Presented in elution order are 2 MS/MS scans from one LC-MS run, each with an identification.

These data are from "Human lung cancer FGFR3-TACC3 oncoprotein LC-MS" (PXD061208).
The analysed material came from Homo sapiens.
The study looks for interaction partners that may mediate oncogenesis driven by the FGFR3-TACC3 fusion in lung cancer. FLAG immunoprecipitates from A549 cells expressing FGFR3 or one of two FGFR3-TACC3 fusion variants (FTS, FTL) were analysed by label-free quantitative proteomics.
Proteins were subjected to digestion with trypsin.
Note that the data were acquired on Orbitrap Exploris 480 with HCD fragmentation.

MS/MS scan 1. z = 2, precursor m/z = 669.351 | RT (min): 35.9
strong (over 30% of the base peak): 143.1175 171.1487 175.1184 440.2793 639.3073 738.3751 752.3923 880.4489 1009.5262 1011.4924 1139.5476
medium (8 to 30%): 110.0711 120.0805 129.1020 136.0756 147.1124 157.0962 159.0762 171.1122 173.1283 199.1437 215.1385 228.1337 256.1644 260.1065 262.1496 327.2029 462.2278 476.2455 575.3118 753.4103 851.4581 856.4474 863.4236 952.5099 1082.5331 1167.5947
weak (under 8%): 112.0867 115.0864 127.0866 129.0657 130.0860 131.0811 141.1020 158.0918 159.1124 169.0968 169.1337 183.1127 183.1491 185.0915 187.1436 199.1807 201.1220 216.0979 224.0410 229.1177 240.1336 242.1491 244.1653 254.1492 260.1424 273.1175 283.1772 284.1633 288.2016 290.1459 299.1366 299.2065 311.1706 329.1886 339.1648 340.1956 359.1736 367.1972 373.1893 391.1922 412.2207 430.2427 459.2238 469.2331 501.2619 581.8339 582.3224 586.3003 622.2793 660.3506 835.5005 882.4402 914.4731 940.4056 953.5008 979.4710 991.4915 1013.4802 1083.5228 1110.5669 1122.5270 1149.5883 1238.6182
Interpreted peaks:
  112.0867 immonium R-NH3
  129.0657 GA internal
  129.1020 VG-CO internal
  136.0756 immonium Y
  157.0962 VG internal
  158.0918 y1-NH3
  171.1487 a2
  175.1184 y1
  199.1437 b2
  228.1337 VGA internal
  242.1491 QL internal
  256.1644 b3
  260.1065 MQ internal
  273.1175 y2-NH3
  290.1459 y2
  299.2065 a4
  327.2029 b4
  359.1736 VGAM internal
  373.1893 MQL internal
  459.2238 y4-NH3
  476.2455 y4
  586.3003 b6
  622.2793 y5-NH3
  639.3073 y5
  752.3923 y6
  863.4236 y7-NH3
  880.4489 y7
  1011.4924 y8
  1082.5331 y9
  1122.5270 y10-NH3
  1139.5476 y10
  1238.6182 y11
Ranking: {"VVGAMQLYSVDR": 0.90}

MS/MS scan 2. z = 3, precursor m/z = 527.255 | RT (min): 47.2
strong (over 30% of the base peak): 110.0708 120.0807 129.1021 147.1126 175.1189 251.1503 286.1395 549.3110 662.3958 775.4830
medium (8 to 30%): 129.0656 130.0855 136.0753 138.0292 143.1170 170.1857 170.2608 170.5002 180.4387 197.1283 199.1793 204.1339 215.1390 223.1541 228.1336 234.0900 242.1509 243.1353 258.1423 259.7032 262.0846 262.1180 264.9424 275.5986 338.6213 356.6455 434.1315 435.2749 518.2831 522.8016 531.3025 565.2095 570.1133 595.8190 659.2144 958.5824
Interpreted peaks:
  120.0807 immonium F
  175.1189 y1
  234.0900 a2
  262.0846 b2
  434.1315 b4
  435.2749 y3
  531.3025 y4-H2O
  549.3110 y4
  659.2144 b6-NH3
  662.3958 y5
  775.4830 y6
Ranking: {"SC[+71.0371]DGNQELLNFLR": 0.90}
Organism: Homo sapiens